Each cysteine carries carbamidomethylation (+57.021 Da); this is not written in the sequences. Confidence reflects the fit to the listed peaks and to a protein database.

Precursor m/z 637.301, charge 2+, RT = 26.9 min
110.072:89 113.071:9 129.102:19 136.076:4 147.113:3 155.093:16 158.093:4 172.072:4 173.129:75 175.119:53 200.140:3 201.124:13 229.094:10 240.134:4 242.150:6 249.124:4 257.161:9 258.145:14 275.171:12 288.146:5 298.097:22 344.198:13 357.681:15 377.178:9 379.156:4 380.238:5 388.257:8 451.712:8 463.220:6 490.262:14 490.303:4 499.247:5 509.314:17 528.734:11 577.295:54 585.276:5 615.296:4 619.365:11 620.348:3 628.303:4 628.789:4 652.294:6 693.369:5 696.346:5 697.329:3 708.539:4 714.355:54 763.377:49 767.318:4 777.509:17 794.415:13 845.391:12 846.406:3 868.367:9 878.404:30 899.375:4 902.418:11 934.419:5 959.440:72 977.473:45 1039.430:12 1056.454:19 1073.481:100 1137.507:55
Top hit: SLNGGMHSLSDR (high)
Mods: none
Bond coverage: 9 of 11
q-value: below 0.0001
From protein: ABC transporter permease (FUT82_07590, A0A0B7H0Z1)
Neutral mass: 1272.587 Da
Residues the ladder does not order: S1-L2, S10-D11
Fragment assignments: 175.12 is y1 +R; 377.18 is y3 +SD; 490.26 is y4 +L; 577.30 is y5 +S; 714.36 is y6 +H; 357.68 is y6^2; 845.39 is y7 +M; 902.42 is y8 +G; 451.71 is y8^2; 959.44 is y9 +G; 1073.48 is y10 +N; 201.12 is b2 +SL; 158.09 is y1-NH3; 696.35 is y6-H2O; 697.33 is y6-NH3; 1056.45 is y10-NH3; 528.73 is y10-NH3^2; 585.28 is y11-NH3^2; 767.32 is b8-NH3; 173.13 is a2; 628.30 is prec-H2O^2; 628.79 is prec-NH3^2; 172.07 is int. NG; 229.09 is int. NGG; 110.07 is H immonium

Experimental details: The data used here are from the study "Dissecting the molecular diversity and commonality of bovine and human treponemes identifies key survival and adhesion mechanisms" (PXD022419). enzyme=trypsin. Spectrometer: Q Exactive.